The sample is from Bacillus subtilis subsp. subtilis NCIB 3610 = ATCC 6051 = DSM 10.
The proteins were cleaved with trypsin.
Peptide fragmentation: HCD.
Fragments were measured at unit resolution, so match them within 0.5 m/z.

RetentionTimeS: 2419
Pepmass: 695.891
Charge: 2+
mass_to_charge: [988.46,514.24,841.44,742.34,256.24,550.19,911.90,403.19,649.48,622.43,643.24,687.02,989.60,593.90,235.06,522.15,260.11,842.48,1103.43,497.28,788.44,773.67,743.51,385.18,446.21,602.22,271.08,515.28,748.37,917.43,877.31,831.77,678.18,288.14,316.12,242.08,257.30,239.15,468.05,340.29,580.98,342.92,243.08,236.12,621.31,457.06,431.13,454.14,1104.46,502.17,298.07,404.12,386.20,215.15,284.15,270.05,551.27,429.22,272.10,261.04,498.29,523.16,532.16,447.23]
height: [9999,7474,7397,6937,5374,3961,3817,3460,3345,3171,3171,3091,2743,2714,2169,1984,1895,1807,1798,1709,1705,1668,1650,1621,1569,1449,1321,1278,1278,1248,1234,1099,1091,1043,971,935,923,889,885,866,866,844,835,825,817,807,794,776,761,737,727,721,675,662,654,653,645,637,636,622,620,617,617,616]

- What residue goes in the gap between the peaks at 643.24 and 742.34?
  Gap 99.10: valine (V), residue mass 99.07.

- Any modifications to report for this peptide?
  The answer is yes: butyrylation on K3.

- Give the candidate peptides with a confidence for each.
  FGK[+70.0419]FVVEPLER
Probability: 0.90
Competing matches: none

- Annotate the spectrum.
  [(385.18, "b3-H2O"), (403.19, "b3"), (404.12, "b3 13C"), (497.28, "y4-NH3"), (498.29, "y4-NH3 13C"), (514.24, "y4"), (515.28, "y4 13C"), (532.16, "b4-H2O"), (550.19, "b4"), (551.27, "b4 13C"), (593.90, "y9^2"), (621.31, "a5"), (622.43, "y10^2"), (643.24, "y5"), (687.02, "precursor-H2O^2"), (742.34, "y6"), (743.51, "y6 13C"), (748.37, "b6"), (841.44, "y7"), (842.48, "y7 13C"), (877.31, "b7"), (988.46, "y8"), (989.60, "y8 13C")]